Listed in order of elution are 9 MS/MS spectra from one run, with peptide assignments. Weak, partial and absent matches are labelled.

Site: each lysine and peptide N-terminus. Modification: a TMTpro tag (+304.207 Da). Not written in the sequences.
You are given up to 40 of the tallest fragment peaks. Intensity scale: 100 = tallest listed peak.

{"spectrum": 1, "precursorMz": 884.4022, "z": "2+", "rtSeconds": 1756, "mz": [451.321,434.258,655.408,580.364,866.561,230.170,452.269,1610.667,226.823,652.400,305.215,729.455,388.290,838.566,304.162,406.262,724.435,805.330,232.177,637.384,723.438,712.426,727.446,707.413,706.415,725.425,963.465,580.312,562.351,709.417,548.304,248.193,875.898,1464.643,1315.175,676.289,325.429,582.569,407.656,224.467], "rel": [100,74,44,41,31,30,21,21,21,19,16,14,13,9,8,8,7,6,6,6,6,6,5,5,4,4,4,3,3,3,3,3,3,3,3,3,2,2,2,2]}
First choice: no reliable match

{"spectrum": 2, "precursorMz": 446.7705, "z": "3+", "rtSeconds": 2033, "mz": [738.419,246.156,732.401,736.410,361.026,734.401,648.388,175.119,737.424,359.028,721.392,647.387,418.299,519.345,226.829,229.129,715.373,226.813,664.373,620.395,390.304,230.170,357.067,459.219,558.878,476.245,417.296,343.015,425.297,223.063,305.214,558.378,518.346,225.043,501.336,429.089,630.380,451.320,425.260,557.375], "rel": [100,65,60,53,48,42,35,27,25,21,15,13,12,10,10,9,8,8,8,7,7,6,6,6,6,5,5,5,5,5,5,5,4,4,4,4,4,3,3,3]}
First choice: no confident match

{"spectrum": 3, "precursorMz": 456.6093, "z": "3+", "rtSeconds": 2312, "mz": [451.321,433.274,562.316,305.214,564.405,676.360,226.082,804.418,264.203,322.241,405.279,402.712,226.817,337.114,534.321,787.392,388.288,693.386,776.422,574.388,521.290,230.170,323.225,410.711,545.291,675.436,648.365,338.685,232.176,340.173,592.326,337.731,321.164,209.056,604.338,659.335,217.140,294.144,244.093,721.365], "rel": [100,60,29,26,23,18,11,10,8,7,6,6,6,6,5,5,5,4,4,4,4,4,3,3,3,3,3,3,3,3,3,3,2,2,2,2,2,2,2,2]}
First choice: QENGALK (0.85)
Matched intensity: 78%
Bond coverage: 5 of 6
Fragment ions: 451.321 -> y1, 564.405 -> y2, 433.274 -> b1, 562.316 -> b2, 676.360 -> b3, 804.418 -> b5, 675.436 -> y4-NH3, 545.291 -> b2-NH3, 659.335 -> b3-NH3, 787.392 -> b5-NH3, 405.279 -> a1, 534.321 -> a2, 648.365 -> a3, 776.422 -> a5, 226.082 -> int. EN-H2O, 244.093 -> int. EN, 305.214 -> tag ion

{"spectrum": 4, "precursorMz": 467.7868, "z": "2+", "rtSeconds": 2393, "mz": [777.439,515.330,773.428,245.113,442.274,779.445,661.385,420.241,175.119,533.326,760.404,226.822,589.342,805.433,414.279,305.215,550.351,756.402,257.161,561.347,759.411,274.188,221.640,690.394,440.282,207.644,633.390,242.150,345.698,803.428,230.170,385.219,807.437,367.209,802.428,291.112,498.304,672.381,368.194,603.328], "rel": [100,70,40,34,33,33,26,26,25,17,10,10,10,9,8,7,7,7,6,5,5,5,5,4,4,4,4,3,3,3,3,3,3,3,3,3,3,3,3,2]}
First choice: unassigned

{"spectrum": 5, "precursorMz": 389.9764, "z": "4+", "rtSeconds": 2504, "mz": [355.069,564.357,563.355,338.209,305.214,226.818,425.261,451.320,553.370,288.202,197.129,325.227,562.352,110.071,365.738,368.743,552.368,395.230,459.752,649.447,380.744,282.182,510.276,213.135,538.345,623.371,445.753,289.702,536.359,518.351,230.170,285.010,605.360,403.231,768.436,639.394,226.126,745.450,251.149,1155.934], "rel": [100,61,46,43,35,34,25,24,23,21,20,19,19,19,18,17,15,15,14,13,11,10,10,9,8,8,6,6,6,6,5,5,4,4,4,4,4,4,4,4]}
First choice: unassigned

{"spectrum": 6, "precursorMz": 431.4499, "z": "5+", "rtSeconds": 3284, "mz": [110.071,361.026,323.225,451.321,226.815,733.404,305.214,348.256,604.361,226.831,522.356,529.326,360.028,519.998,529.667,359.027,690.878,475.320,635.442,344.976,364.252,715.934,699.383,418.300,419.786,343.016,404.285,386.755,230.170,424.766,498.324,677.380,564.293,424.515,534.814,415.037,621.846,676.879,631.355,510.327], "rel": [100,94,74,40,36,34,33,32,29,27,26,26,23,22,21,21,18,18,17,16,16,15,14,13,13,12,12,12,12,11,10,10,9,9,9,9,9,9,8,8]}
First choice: none found

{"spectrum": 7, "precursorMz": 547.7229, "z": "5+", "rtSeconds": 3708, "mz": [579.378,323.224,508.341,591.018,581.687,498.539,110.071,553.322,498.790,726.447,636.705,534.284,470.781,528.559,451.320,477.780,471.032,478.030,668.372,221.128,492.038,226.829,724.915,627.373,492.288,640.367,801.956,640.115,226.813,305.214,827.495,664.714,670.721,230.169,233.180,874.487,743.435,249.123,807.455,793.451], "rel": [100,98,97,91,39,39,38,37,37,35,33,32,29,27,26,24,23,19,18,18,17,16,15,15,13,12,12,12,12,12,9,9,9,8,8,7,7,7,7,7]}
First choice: none found

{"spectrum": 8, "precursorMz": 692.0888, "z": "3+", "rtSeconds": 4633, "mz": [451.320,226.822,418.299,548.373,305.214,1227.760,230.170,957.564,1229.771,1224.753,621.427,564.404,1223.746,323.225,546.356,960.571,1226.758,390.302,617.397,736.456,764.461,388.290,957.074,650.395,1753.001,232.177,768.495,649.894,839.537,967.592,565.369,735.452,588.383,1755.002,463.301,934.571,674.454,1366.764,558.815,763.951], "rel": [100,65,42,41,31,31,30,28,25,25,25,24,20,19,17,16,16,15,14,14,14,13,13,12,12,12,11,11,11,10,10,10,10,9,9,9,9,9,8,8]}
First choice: IFWKDVEPK (0.80)
Fragment ions: 451.320 -> y1, 548.373 -> y2, 418.299 -> b1, 565.369 -> b2, 649.894 -> b5 2+, 763.951 -> b7 2+, 390.302 -> a1, 305.214 -> tag ion, 650.395 -> b5 2+ M+1
Likely co-fragmented peptide: LQAFGLK, 2+, precursor 692.94. Ions: 546.356 -> b2, 564.404 -> y2, 617.397 -> b3, 621.427 -> y3, 764.461 -> b4, 768.495 -> y4, 839.537 -> y5, 934.571 -> b6, 967.592 -> y6

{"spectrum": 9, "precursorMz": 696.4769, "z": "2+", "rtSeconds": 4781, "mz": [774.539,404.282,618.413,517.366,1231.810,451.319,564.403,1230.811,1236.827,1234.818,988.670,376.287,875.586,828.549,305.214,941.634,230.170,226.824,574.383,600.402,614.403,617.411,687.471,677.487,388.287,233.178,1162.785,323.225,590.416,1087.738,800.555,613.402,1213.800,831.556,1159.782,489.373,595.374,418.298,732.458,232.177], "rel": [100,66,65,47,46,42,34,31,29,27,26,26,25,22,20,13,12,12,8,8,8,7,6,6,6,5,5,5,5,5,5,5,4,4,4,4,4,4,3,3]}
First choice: VLTPILK (0.90)
Matched intensity: 69%
Bond coverage: 6 of 6
Fragment ions: 451.319 -> y1, 564.403 -> y2, 677.487 -> y3, 774.539 -> y4, 875.586 -> y5, 988.670 -> y6, 404.282 -> b1, 517.366 -> b2, 618.413 -> b3, 828.549 -> b5, 941.634 -> b6, 600.402 -> b3-H2O, 376.287 -> a1, 489.373 -> a2, 590.416 -> a3, 800.555 -> a5, 687.471 -> p-H2O 2+, 305.214 -> tag ion

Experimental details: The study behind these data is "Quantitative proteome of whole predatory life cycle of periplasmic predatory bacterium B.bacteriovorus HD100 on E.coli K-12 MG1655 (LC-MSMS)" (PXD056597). Biological source: Bdellovibrio bacteriovorus HD100. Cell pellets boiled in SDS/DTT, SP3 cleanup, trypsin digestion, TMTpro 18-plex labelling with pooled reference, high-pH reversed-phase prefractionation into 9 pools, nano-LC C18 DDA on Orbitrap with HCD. The sample: strain: HD100 and K-12 MG1655; material: cell pellet; genotype: wild type; medium: Ca/HEPES buffer. Digestion protease: trypsin. Spectra from Orbitrap Fusion Lumos.